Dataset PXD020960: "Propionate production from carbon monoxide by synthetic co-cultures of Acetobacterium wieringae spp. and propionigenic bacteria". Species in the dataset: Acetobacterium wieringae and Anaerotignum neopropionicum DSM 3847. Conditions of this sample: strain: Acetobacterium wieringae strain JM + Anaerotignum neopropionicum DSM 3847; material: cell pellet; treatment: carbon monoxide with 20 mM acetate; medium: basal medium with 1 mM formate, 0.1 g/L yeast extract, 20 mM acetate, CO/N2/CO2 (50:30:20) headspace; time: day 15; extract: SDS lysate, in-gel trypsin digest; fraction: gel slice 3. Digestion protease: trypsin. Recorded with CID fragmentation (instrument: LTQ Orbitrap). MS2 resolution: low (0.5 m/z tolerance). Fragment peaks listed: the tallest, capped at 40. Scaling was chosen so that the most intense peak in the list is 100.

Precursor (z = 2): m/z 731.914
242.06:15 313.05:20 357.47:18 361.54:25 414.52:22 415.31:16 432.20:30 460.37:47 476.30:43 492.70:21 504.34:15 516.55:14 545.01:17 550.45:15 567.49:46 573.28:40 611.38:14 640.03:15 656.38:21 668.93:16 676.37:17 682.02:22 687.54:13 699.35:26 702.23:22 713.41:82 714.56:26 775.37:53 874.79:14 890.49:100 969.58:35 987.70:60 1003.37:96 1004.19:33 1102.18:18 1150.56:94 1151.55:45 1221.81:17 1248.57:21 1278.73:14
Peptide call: ALGAFLDTVVDTLK
Estimated confidence: 99%
Calculated mass: 1461.8079 Da; Explained intensity: 63%; Cleavages seen: 7 of 13; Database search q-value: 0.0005; Source protein: DNA-binding protein HU (hup, A0A1F2PLG7); Neutral mass: 1461.813 Da
Annotated peaks:
242.06 15 b3
313.05 20 b4
357.47 18 n/a
361.54 25 n/a
414.52 22 n/a
415.31 16 n/a
432.20 30 a5
460.37 47 b5
476.30 43 y4
492.70 21 n/a
504.34 15 n/a
516.55 14 n/a
545.01 17 n/a
550.45 15 n/a
567.49 46 n/a
573.28 40 b6
611.38 14 y11²⁺
640.03 15 y12²⁺
656.38 21 y6-H2O
668.93 16 n/a
676.37 17 n/a
682.02 22 n/a
687.54 13 y13-H2O²⁺
699.35 26 n/a
702.23 22 n/a
713.41 82 n/a
714.56 26 n/a
775.37 53 y7
874.79 14 n/a
890.49 100 y8
969.58 35 b10-H2O
987.70 60 b10
1003.37 96 y9
1004.19 33 y9 M+1
1102.18 18 n/a
1150.56 94 y10
1151.55 45 y10 M+1
1221.81 17 y11
1248.57 21 n/a
1278.73 14 y12